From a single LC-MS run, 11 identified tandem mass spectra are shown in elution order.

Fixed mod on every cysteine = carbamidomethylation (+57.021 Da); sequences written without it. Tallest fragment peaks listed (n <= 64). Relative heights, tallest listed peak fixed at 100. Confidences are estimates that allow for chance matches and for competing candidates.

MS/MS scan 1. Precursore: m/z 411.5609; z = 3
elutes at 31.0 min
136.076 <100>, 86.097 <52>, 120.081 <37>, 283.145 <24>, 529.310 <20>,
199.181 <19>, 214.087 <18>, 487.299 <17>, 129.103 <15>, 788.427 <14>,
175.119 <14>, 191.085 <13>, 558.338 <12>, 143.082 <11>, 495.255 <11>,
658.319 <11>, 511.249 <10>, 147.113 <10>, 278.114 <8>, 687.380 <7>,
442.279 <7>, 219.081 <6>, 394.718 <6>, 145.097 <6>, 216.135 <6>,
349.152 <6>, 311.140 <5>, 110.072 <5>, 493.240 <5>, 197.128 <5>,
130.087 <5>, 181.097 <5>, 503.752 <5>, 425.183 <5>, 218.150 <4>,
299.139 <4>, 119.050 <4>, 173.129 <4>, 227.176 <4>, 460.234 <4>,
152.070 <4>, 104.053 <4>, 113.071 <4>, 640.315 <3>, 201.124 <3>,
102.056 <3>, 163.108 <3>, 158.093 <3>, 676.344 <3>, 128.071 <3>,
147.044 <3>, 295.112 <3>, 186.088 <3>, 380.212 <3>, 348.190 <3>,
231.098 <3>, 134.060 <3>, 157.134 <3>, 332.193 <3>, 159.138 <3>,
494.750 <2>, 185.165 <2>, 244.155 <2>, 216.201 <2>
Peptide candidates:
- ILSMTEAPSKR (confidence 99%)
Bonds covered: 7 of 10 | Taxon: Ectocarpus siliculosus
What each peak is:
175.119	y(1)
487.299	y(4)
244.155	y(4)²⁺
558.338	y(5)
687.380	y(6)
788.427	y(7)
394.718	y(7)²⁺
460.234	y(8)²⁺
503.752	y(9)²⁺
227.176	b(2)
158.093	y(1)-NH3
494.750	y(9)-H2O²⁺
199.181	a(2)
86.097	imm L/I
102.056	imm E
104.053	imm M

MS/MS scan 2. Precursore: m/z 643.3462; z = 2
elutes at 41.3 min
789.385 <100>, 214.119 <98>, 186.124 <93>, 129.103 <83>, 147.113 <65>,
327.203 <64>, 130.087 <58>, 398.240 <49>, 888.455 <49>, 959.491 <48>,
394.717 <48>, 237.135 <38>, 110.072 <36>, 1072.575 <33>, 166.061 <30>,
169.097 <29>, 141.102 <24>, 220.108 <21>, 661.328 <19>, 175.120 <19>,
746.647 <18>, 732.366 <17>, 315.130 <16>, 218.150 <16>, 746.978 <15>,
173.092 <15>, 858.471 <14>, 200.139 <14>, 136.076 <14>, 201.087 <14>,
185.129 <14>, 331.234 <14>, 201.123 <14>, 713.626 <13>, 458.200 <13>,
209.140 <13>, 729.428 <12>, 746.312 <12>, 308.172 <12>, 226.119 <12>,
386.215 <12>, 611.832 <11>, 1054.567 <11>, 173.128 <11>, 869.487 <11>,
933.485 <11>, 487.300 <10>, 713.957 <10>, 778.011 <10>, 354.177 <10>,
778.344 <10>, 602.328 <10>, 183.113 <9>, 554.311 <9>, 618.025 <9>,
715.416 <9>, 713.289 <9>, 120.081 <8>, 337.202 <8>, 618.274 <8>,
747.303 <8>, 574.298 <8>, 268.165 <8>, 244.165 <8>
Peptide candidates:
- NVLAVGASTSGPGR (confidence 99%)
Bonds covered: 9 of 13 | Taxon: Ectocarpus siliculosus
What each peak is:
175.120	y(1)
386.215	y(4)
574.298	y(6)
661.328	y(7)
732.366	y(8)
789.385	y(9)
888.455	y(10)
959.491	y(11)
1072.575	y(12)
214.119	b(2)
327.203	b(3)
398.240	b(4)
186.124	a(2)
185.129	internal LA
Probable co-eluting peptide: PAGQAM(ox)LDALQR, 2+, precursor 643.83. Ions: b(2) 169.097, b(3) 226.119, b(4) 354.177, y(4) 487.300, y(5) 602.328, y(8) 933.485

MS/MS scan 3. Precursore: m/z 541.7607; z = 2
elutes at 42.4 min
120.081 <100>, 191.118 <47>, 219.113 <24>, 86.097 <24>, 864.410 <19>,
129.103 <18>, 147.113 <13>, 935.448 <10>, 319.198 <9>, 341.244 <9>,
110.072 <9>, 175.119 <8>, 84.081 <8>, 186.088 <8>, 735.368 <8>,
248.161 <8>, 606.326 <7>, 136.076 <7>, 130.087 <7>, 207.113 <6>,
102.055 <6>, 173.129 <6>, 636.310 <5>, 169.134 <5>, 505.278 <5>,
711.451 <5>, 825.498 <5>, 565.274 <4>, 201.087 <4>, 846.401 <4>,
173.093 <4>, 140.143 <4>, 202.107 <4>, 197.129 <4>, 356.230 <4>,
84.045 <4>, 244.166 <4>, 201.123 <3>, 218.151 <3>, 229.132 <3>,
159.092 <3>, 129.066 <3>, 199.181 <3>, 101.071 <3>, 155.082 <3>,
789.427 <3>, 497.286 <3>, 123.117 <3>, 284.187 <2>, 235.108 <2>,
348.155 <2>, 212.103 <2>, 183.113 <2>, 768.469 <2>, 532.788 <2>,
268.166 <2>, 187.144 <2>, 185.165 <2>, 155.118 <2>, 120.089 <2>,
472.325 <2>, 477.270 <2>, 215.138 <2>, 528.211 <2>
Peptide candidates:
- FAEETWATK (confidence 99%)
Bonds covered: 8 of 8 | Taxon: Ectocarpus siliculosus
What each peak is:
147.113	y(1)
248.161	y(2)
319.198	y(3)
505.278	y(4)
606.326	y(5)
735.368	y(6)
864.410	y(7)
935.448	y(8)
219.113	b(2)
348.155	b(3)
129.103	y(1)-H2O
130.087	y(1)-NH3
846.401	y(7)-H2O
191.118	a(2)
155.082	internal AT-H2O
173.093	internal AT
201.087	internal AE
84.045	imm E-H2O
84.081	imm K-NH3
102.055	imm E
120.081	imm F
159.092	imm W

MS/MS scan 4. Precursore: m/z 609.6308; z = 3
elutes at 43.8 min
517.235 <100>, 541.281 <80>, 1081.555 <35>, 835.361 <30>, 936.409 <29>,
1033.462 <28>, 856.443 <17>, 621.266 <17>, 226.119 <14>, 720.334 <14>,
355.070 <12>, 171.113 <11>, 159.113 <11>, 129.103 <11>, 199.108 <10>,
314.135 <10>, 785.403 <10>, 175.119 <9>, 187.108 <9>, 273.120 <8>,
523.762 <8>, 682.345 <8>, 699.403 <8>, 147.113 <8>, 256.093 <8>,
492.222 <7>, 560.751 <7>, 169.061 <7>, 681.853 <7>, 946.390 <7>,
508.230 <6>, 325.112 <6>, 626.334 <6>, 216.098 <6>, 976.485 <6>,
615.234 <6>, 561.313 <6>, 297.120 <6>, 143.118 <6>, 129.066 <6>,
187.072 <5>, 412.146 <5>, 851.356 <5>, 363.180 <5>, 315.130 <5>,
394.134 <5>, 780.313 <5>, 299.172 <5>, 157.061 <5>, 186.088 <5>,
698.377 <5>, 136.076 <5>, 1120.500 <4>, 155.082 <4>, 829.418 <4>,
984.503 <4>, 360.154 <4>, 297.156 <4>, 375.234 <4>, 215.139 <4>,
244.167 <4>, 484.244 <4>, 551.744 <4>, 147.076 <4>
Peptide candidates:
- EGSSSQGIPQASHWVTR (confidence 99%)
Bonds covered: 10 of 16 | Taxon: Ectocarpus siliculosus
What each peak is:
175.119	y(1)
375.234	y(3)
561.313	y(4)
698.377	y(5)
785.403	y(6)
856.443	y(7)
984.503	y(8)
1081.555	y(9)
541.281	y(9)²⁺
626.334	y(11)²⁺
187.072	b(2)
484.244	y(8)-NH3²⁺
681.853	y(12)-NH3²⁺
169.061	b(2)-H2O
256.093	b(3)-H2O
615.234	b(7)-H2O
273.120	internal SQG
297.156	internal PQA
299.172	internal QGI
360.154	internal SSQG
Probable co-eluting peptide: YRDSEEAFFEDYKK, 3+, precursor 609.61. Ions: y(1) 147.113, y(5) 682.345, b(6) 780.313, b(7) 851.356, y(7) 976.485

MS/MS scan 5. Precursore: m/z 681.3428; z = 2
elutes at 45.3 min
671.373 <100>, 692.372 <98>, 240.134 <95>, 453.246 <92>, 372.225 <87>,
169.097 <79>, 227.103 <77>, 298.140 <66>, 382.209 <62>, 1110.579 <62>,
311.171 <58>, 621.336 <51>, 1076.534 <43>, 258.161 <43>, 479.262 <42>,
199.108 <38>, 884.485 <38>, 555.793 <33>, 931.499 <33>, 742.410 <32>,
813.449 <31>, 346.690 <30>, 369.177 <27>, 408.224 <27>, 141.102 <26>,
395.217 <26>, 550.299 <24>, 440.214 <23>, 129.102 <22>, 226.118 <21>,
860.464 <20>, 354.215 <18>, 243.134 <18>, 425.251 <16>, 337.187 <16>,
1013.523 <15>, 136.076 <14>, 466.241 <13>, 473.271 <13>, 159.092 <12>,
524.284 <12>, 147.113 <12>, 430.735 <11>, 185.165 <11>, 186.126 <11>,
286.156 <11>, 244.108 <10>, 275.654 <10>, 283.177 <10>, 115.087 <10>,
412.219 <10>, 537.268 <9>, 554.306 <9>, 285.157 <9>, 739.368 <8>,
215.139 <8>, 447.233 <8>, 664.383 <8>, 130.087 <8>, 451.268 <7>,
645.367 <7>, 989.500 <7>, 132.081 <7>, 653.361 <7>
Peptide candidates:
- WVSGATDVVGSQR (confidence 90%)
Bonds covered: 4 of 12 | Taxon: Ectocarpus siliculosus
What each peak is:
447.233	y(4)
645.367	y(6)
989.500	y(10)
1076.534	y(11)
286.156	b(2)
258.161	a(2)
159.092	imm W

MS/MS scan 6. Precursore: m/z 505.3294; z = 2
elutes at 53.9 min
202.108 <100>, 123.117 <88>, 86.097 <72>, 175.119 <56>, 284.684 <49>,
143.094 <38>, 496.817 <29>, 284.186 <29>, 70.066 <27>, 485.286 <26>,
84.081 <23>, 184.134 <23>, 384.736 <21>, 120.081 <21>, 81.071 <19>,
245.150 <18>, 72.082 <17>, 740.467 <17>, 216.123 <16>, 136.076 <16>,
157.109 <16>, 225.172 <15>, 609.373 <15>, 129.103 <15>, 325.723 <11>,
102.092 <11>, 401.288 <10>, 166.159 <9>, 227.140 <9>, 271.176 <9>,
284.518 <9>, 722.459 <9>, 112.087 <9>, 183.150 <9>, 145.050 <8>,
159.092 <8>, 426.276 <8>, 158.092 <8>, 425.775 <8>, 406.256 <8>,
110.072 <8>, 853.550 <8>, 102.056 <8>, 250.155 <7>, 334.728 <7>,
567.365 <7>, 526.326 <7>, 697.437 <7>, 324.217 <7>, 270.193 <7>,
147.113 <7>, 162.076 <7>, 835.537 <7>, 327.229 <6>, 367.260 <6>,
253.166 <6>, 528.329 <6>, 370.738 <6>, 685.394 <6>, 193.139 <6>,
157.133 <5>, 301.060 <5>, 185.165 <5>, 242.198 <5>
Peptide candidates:
- RLPLEILR (confidence 99%)
Bonds covered: 5 of 7 | Taxon: Ectocarpus siliculosus
What each peak is:
175.119	y(1)
401.288	y(3)
740.467	y(6)
370.738	y(6)²⁺
853.550	y(7)
270.193	b(2)
609.373	b(5)
722.459	b(6)
835.537	b(7)
157.109	y(1)-H2O
158.092	y(1)-NH3
271.176	y(2)-NH3
253.166	b(2)-NH3
242.198	a(2)
496.817	parent-NH3²⁺
70.066	imm P
86.097	imm L/I
102.056	imm E
112.087	imm R-NH3

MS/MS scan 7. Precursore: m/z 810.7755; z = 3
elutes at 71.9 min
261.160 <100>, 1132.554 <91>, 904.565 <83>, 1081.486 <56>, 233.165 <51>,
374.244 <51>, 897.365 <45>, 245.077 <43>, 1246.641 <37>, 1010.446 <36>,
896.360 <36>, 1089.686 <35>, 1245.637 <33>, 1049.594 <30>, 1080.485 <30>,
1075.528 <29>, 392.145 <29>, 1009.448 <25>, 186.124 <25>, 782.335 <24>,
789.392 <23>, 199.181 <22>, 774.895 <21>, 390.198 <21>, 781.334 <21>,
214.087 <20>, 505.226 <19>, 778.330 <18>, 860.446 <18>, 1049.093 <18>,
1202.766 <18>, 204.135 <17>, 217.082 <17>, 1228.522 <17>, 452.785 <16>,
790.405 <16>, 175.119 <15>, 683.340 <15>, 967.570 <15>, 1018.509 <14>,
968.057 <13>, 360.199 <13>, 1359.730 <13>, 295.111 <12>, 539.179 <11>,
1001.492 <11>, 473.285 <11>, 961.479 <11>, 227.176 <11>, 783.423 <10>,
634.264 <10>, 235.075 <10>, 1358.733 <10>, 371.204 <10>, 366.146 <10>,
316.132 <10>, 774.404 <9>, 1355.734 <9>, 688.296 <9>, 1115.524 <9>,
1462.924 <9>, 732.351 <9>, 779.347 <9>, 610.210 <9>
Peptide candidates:
- VSM(ox)YNDEIFIIGKPPILLHSK (confidence 90%)
Bonds covered: 7 of 20 | Taxon: Ectocarpus siliculosus
What each peak is:
371.204	y(3)
904.565	y(8)
452.785	y(8)²⁺
1089.686	y(10)
1202.766	y(11)
1462.924	y(13)
967.570	y(17)²⁺
1049.093	y(18)²⁺
316.132	b(3)-H2O
1049.594	y(18)²⁺ M+1
Probable co-eluting peptide: DEFM(ox)ALDFEDGEGK, 2+, precursor 809.83. Ions: y(2) 204.135, b(2) 245.077, y(4) 390.198, b(3) 392.145, y(5) 505.226, b(4) 539.179, y(7) 781.334, y(8) 896.360, y(9) 1009.448, y(10) 1080.485

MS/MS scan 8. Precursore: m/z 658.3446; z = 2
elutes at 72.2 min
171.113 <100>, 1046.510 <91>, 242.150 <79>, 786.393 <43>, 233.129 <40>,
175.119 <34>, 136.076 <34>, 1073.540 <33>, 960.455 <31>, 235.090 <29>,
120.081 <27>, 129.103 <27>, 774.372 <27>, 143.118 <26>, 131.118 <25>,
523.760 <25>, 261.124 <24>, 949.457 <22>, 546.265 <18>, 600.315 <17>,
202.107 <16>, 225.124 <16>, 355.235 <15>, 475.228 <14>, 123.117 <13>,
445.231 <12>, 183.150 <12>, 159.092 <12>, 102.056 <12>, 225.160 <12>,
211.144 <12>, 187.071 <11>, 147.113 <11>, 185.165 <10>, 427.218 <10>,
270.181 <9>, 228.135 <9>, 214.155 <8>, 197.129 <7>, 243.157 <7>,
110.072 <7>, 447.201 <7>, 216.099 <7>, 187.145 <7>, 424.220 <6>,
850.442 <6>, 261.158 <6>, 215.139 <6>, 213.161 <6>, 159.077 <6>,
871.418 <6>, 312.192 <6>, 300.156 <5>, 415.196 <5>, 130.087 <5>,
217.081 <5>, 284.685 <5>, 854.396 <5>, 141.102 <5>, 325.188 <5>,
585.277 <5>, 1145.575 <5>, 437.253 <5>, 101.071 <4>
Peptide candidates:
- VAVPYWYYVR (confidence 99%)
Bonds covered: 7 of 9 | Taxon: Ectocarpus siliculosus
What each peak is:
175.119	y(1)
437.253	y(3)
600.315	y(4)
786.393	y(5)
949.457	y(6)
475.228	y(6)²⁺
1046.510	y(7)
523.760	y(7)²⁺
1145.575	y(8)
171.113	b(2)
270.181	b(3)
143.118	a(2)
447.201	internal PYW
136.076	imm Y
159.092	imm W

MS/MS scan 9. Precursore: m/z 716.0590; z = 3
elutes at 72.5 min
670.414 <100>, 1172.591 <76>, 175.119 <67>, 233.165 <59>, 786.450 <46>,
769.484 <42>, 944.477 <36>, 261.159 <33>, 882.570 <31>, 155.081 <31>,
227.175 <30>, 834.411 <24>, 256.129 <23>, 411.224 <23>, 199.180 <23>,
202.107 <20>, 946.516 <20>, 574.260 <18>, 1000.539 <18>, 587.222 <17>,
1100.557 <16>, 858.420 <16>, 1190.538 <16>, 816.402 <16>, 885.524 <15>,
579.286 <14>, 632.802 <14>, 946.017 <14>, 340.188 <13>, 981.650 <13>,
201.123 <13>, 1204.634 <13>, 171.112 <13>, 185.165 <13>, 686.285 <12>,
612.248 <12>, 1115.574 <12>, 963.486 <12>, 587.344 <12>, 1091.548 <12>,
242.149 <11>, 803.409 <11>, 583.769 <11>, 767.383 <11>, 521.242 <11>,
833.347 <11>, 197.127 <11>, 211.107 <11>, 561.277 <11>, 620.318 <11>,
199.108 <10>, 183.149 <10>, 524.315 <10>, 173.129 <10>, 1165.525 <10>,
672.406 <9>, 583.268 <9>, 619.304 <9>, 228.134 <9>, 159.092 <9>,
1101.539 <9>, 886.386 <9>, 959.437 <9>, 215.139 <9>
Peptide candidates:
- GPTPGSHSLPSM(ox)VLVPLEALK (confidence 90%)
Bonds covered: 8 of 20 | Taxon: Ectocarpus siliculosus
What each peak is:
670.414	y(6)
769.484	y(7)
882.570	y(8)
981.650	y(9)
946.017	y(18)²⁺
155.081	b(2)
256.129	b(3)
834.411	b(9)
1165.525	b(12)
583.268	b(12)²⁺
632.802	b(13)²⁺
1000.539	b(20)²⁺
816.402	b(9)-H2O
1101.539	b(12)-CH4SO
574.260	b(12)-H2O²⁺
228.134	a(3)
340.188	internal PLE
411.224	internal PLEA
579.286	internal PGSHSL
583.769	b(12)²⁺ M+1
946.516	y(18)²⁺ M+1

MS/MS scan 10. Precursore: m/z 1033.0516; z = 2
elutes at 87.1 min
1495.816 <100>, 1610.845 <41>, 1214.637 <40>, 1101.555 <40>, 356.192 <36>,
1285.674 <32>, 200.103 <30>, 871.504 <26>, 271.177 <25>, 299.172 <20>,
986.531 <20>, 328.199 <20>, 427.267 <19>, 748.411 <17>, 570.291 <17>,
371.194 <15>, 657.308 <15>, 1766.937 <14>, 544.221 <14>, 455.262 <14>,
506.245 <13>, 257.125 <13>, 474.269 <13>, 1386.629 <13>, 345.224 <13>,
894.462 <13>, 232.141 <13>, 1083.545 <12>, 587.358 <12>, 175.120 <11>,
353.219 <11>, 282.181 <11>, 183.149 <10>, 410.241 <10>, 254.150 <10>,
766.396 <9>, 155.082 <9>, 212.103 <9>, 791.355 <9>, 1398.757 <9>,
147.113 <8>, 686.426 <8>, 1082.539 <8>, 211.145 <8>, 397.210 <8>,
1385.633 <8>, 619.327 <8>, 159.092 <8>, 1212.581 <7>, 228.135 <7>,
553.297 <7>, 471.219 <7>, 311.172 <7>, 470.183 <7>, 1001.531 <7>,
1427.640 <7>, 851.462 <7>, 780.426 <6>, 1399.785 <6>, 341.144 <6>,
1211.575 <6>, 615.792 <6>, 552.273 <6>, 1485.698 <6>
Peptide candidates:
- AGAVGVDPLAIDDGQVLELGR (confidence 99%)
Bonds covered: 17 of 20 | Taxon: Ectocarpus siliculosus
What each peak is:
175.120	y(1)
232.141	y(2)
345.224	y(3)
474.269	y(4)
587.358	y(5)
686.426	y(6)
871.504	y(8)
986.531	y(9)
1101.555	y(10)
1214.637	y(11)
1285.674	y(12)
1398.757	y(13)
1495.816	y(14)
748.411	y(14)²⁺
1610.845	y(15)
1766.937	y(17)
200.103	b(3)
299.172	b(4)
356.192	b(5)
455.262	b(6)
570.291	b(7)
780.426	b(9)
851.462	b(10)
328.199	y(3)-NH3
1083.545	y(10)-H2O
552.273	b(7)-H2O
271.177	a(4)
427.267	a(6)
183.149	internal PL-CO
211.145	internal PL
228.135	internal QV
282.181	internal PLA
371.194	internal VGVD
397.210	internal DPLA

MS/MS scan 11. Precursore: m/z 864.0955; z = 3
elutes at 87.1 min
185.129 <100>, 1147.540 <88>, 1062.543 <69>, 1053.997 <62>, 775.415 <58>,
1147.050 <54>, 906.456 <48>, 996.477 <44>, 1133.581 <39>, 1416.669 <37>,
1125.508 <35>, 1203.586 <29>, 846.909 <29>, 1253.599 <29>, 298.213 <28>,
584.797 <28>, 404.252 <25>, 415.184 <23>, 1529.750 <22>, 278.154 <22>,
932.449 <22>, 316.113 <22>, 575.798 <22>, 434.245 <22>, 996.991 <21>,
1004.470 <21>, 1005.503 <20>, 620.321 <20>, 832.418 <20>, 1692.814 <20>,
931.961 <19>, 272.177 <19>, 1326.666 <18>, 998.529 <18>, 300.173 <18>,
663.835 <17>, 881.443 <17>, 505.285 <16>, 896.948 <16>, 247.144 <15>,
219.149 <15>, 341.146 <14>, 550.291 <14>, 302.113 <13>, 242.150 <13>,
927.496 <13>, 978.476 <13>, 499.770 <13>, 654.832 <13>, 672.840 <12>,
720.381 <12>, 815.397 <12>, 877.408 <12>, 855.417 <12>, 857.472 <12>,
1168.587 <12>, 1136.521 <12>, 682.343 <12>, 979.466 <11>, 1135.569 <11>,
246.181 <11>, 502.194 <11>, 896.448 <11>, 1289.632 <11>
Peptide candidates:
- ALLWDEAVYLYKEDAQYDSAVK (confidence 99%)
Bonds covered: 15 of 21 | Taxon: Ectocarpus siliculosus
What each peak is:
246.181	y(2)
404.252	y(4)
682.343	y(6)
881.443	y(8)
996.477	y(9)
1125.508	y(10)
1253.599	y(11)
1416.669	y(12)
1529.750	y(13)
1692.814	y(14)
846.909	y(14)²⁺
896.448	y(15)²⁺
931.961	y(16)²⁺
1053.997	y(18)²⁺
1147.050	y(19)²⁺
1203.586	y(20)²⁺
185.129	b(2)
298.213	b(3)
855.417	b(14)²⁺
316.113	internal DEA
415.184	internal DEAV
502.194	internal WDEA
896.948	y(15)²⁺ M+1
Probable co-eluting peptide: LAGVGNAATTAATSASLAGVMGNVAGVMK, 3+, precursor 864.12. Ions: b(3) 242.150, y(2) 278.154, y(4) 434.245, y(8) 775.415, y(9) 906.456, b(11) 927.496, b(12) 998.529, y(11) 1062.543, y(12) 1133.581

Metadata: The sample under study is from Ectocarpus siliculosus. Recorded for this sample: strain: Ec32; material: histones from isolated nuclei; extract: acid-extracted histones, SDS-PAGE gel band, protease digest. Protease used: trypsin. Acquisition: HCD on Q Exactive HF-X.